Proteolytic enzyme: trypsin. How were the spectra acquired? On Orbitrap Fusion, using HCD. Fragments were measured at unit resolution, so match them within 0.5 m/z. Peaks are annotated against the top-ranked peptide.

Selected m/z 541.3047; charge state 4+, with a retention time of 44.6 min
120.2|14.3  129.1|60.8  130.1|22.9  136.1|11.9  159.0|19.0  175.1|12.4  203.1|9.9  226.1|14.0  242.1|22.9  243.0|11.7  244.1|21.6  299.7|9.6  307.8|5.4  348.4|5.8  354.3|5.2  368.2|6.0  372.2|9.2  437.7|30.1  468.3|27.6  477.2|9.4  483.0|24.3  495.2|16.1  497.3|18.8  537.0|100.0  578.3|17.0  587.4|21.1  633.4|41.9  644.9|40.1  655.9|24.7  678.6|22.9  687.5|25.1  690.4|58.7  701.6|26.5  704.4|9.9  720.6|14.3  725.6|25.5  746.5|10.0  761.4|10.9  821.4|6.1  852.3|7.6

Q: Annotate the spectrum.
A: [(244.1, "y2+ +PK"), (372.2, "y3+ +K"), (307.8, "y5++ +NK"), (761.4, "y6+ +F"), (587.4, "y10++"), (655.9, "y11++ +H"), (720.6, "y12++ +E"), (368.2, "b3+ +(pyro)-QQK"), (497.3, "b4+ +E"), (852.3, "b7+ +IIE"), (495.2, "b8++ +H"), (644.9, "b11++ +GIE"), (701.6, "b12++ +L"), (129.1, "y1-H2O+"), (226.1, "y2-H2O+"), (354.3, "y3-H2O+"), (437.7, "y11+++ or y7++"), (537.0, "precursor-H2O++++"), (120.2, "immonium F")]

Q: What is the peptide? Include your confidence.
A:
* (pyro)-QQKEIIEHGIELFNKKPK (99%)

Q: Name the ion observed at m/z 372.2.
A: Ion y3+ is the peak at m/z 372.2: the last 3 residues (KPK), charge 1+.

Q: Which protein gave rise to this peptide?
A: Brefeldin A-inhibited guanine nucleotide-exchange protein 2 (Arfgef2, A2A5R2), residues 649 to 666.

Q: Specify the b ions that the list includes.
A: b3, b4, b7, b8, b11 and b12.